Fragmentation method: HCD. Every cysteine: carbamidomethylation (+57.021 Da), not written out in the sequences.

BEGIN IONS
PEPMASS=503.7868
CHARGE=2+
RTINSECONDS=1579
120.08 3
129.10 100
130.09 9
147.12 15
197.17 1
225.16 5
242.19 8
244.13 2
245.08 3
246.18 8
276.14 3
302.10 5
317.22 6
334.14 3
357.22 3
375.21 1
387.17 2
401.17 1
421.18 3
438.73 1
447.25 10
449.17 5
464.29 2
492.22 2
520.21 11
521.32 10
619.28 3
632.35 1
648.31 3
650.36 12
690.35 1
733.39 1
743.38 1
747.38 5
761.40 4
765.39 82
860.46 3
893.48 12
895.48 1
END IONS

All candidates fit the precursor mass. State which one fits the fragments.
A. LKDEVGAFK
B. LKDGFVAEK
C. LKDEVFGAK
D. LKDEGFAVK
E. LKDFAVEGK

D fits best.

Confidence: 99%
Peak labels:
  147.12 y1
  246.18 y2
  317.22 y3
  464.29 y4
  521.32 y5
  650.36 y6
  765.39 y7
  893.48 y8
  447.25 y8²⁺
  242.19 b2
  357.22 b3
  690.35 b6
  761.40 b7
  860.46 b8
  129.10 y1-H2O
  130.09 y1-NH3
  632.35 y6-H2O
  747.38 y7-H2O
  438.73 y8-NH3²⁺
  225.16 b2-NH3
  743.38 b7-H2O
  733.39 a7
  244.13 internal KD
  245.08 internal DE
  276.14 internal GFA
  302.10 internal DEG
  334.14 internal EGF
  375.21 internal GFAV
  449.17 internal DEGF
  120.08 F immonium